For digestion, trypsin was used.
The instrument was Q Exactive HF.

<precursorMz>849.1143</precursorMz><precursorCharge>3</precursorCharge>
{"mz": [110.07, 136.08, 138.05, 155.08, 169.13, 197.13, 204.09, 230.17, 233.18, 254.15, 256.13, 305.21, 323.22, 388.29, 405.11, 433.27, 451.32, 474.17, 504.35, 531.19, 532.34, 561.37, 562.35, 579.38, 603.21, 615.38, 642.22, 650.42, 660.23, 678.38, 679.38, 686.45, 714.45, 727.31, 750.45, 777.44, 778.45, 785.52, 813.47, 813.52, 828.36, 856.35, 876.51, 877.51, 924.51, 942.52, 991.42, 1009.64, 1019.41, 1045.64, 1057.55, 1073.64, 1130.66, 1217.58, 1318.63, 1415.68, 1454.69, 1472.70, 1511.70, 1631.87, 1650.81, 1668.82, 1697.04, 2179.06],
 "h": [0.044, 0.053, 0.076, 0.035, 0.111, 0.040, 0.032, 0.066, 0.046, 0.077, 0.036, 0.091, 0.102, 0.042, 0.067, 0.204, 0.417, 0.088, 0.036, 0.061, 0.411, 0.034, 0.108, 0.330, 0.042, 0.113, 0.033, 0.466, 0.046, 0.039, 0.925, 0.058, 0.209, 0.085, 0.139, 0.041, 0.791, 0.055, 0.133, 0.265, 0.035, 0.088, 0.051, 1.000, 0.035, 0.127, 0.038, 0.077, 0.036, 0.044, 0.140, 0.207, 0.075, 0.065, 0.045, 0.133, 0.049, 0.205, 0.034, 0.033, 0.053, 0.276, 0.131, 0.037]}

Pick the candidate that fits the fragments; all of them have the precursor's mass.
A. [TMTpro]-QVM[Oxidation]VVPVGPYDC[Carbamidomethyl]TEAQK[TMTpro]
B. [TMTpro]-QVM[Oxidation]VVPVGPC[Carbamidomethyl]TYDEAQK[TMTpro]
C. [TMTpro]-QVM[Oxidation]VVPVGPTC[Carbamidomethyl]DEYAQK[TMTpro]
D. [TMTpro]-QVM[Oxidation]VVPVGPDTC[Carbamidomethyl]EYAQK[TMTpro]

Answer: C

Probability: 0.99
Explained peaks:
  877.51 b5
  679.38 b3
  778.45 b4
  650.42 y3
  451.32 y1
  532.34 b2
  579.38 y2
  1668.82 y12
  813.52 b5-CH4SO
  714.45 b4-CH4SO
  1073.64 b7
  1472.70 y10
  433.27 b1
  1057.55 y6
  750.45 a4
  1415.68 y9
  813.47 y4
  942.52 y5
  615.38 b3-CH4SO
  169.13 internal-VP-CO
  562.35 y2-NH3
  305.21 whole tag
  474.17 internal-PTC[Carbamidomethyl]D
  254.15 internal-PVG
  1009.64 b7-CH4SO
  1130.66 b8
  405.11 internal-C[Carbamidomethyl]DE
  1217.58 y7
  136.08 immonium Y
  1650.81 y12-H2O
  1454.69 y10-H2O
  1318.63 y8
  1045.64 a7
  603.21 internal-PTC[Carbamidomethyl]DE
  197.13 internal-VP
  504.35 a2
  256.13 internal-GPT
  924.51 y5-H2O
  155.08 internal-GP
  561.37 y2-H2O